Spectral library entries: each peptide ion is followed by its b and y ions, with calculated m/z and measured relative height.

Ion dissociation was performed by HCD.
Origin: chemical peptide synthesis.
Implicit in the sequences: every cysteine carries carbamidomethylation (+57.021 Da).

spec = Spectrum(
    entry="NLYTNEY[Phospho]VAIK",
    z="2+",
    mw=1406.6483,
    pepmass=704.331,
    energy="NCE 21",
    ions=[(147.113, 110, "y1"), (228.134, 619, "b2"), (260.197, 50, "y2"), (331.234, 70, "y3"), (391.198, 480, "b3"), (430.302, 40, "y4"), (458.712, 10, "y7++"), (492.245, 140, "b4"), (509.236, 30, "y8++"), (590.768, 739, "y9++"), (606.288, 10, "b5"), (647.310, 140, "y10++"), (673.332, 140, "y5"), (735.331, 40, "b6"), (802.375, 100, "y6"), (916.418, 300, "y7"), (1017.465, 919, "y8"), (1077.429, 30, "b8"), (1148.466, 30, "b9"), (1180.529, 999, "y9"), (1261.550, 50, "b10")]
)

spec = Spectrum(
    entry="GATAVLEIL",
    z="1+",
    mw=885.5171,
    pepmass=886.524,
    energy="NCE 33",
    ions=[(132.102, 50, "y1"), (230.114, 190, "b3"), (245.186, 150, "y2"), (301.151, 999, "b4"), (400.219, 869, "b5"), (513.303, 340, "b6"), (642.346, 559, "b7"), (755.430, 120, "b8")]
)

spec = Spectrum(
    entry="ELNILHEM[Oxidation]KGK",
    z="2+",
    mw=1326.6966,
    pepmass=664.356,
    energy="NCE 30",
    ions=[(147.113, 148, "y1"), (204.134, 407, "y2"), (243.134, 259, "b2"), (332.229, 130, "y3"), (357.177, 925, "b3"), (373.187, 37, "y6++"), (429.729, 130, "y7++"), (470.261, 407, "b4"), (479.265, 222, "y4"), (486.271, 111, "y8++"), (543.292, 555, "y9++"), (583.345, 55, "b5"), (591.303, 148, "b10++"), (599.834, 278, "y10++"), (608.307, 314, "y5"), (720.404, 148, "b6"), (745.366, 999, "y6"), (849.446, 166, "b7"), (858.450, 906, "y7"), (971.534, 222, "y8"), (996.482, 55, "b8"), (1085.577, 314, "y9"), (1124.577, 111, "b9")]
)

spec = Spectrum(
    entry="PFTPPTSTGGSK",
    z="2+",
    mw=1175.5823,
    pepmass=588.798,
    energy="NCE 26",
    ions=[(245.128, 460, "b2"), (346.176, 579, "b3"), (367.688, 20, "y8++"), (416.214, 290, "y9++"), (466.738, 120, "y10++"), (637.315, 20, "y7"), (734.368, 180, "y8"), (831.421, 999, "y9"), (932.468, 460, "y10"), (1079.537, 70, "y11")]
)

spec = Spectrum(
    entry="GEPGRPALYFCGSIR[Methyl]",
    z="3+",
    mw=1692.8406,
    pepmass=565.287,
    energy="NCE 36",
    ions=[(187.071, 210, "b2"), (189.135, 240, "y1"), (302.219, 50, "y2"), (303.655, 40, "y5++"), (377.189, 20, "y6++"), (389.251, 50, "y3"), (446.272, 430, "y4"), (497.247, 40, "b5"), (606.303, 569, "y5"), (665.337, 30, "b7"), (705.869, 70, "y12++"), (753.371, 370, "y6"), (754.396, 999, "y13++"), (778.421, 80, "b8"), (916.435, 110, "y7"), (941.484, 60, "b9"), (1197.609, 150, "y10")]
)

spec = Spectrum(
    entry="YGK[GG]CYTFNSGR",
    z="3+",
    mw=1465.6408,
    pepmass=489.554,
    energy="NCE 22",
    ions=[(175.119, 10, "y1"), (217.111, 30, "y4++"), (221.092, 50, "b2"), (232.140, 60, "y2"), (290.646, 160, "y5++"), (312.134, 30, "b4++"), (319.172, 290, "y3"), (341.169, 80, "y6++"), (393.666, 70, "b5++"), (422.701, 30, "y7++"), (433.215, 979, "y4"), (444.189, 310, "b6++"), (463.230, 50, "b3"), (502.716, 40, "y8++"), (517.724, 80, "b7++"), (574.745, 40, "b8++"), (580.284, 999, "y5"), (618.261, 10, "b9++"), (623.261, 120, "b4"), (623.785, 120, "y9++"), (652.296, 200, "y10++"), (681.331, 340, "y6"), (786.324, 120, "b5"), (844.395, 40, "y7"), (887.372, 180, "b6"), (1004.425, 20, "y8"), (1034.440, 30, "b7")]
)

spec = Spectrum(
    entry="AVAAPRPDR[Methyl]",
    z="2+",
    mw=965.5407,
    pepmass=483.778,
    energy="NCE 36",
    ions=[(171.113, 919, "b2"), (189.135, 999, "y1"), (242.150, 919, "b3"), (313.187, 80, "b4"), (327.688, 250, "y5++"), (363.206, 180, "y6++"), (398.725, 230, "y7++"), (401.214, 330, "y3"), (448.259, 140, "y8++"), (566.341, 80, "b6"), (654.368, 70, "y5"), (725.405, 10, "y6"), (778.421, 659, "b8"), (796.442, 300, "y7")]
)

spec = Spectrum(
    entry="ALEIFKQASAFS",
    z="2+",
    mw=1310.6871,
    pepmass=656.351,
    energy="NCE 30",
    ions=[(106.050, 180, "y1"), (185.128, 969, "b2"), (253.118, 999, "y2"), (314.171, 909, "b3"), (411.187, 30, "y4"), (415.742, 40, "b7++"), (427.255, 280, "b4"), (443.227, 40, "y8++"), (494.777, 60, "b9++"), (530.295, 50, "b10++"), (574.324, 150, "b5"), (738.378, 230, "y7"), (830.477, 130, "b7"), (885.446, 350, "y8"), (901.514, 200, "b8"), (988.546, 200, "b9"), (998.531, 180, "y9"), (1059.583, 609, "b10"), (1127.573, 190, "y10")]
)

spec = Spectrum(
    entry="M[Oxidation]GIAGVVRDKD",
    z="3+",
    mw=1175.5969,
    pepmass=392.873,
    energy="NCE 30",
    ions=[(134.045, 450, "y1"), (205.064, 150, "b2"), (262.140, 130, "y2"), (316.672, 110, "y5++"), (318.148, 100, "b3"), (366.206, 280, "y6++"), (394.717, 729, "y7++"), (430.235, 999, "y8++"), (486.777, 70, "y9++"), (515.288, 110, "y10++"), (533.268, 220, "y4"), (632.336, 500, "y5"), (731.405, 80, "y6"), (788.426, 370, "y7"), (859.463, 300, "y8")]
)

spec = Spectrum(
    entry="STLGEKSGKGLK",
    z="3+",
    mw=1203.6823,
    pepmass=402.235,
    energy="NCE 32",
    ions=[(147.113, 330, "y1"), (189.087, 360, "b2"), (260.197, 60, "y2"), (295.187, 40, "y6++"), (317.218, 230, "y3"), (359.235, 260, "y7++"), (423.756, 80, "y8++"), (445.313, 50, "y4"), (452.267, 999, "y9++"), (502.335, 190, "y5"), (508.809, 759, "y10++"), (559.332, 100, "y11++"), (589.367, 819, "y6"), (717.462, 350, "y7"), (846.504, 80, "y8"), (903.526, 310, "y9")]
)

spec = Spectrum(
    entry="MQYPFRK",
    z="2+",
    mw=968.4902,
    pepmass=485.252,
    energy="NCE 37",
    ions=[(147.113, 30, "y1"), (260.106, 539, "b2"), (274.171, 150, "y4++"), (303.214, 60, "y2"), (355.703, 20, "y5++"), (423.170, 30, "b3"), (450.282, 80, "y3"), (547.335, 999, "y4"), (710.398, 839, "y5"), (838.457, 180, "y6")]
)

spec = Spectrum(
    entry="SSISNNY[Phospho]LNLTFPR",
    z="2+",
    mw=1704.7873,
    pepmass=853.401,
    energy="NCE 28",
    ions=[(175.119, 190, "y1"), (272.172, 999, "y2"), (288.155, 40, "b3"), (375.187, 60, "b4"), (419.240, 609, "y3"), (520.288, 599, "y4"), (633.372, 300, "y5"), (709.827, 140, "y11++"), (747.415, 450, "y6"), (846.303, 70, "b7"), (860.499, 589, "y7"), (1103.529, 340, "y8"), (1186.514, 50, "b10"), (1217.571, 400, "y9"), (1331.614, 280, "y10"), (1418.646, 509, "y11")]
)

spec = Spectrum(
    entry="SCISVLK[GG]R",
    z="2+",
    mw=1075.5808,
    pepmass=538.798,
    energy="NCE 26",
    ions=[(175.119, 90, "y1"), (248.070, 649, "b2"), (361.154, 140, "b3"), (417.257, 50, "y2"), (448.186, 40, "b4"), (495.282, 40, "y7++"), (530.341, 230, "y3"), (629.409, 170, "y4"), (716.441, 999, "y5"), (829.525, 579, "y6")]
)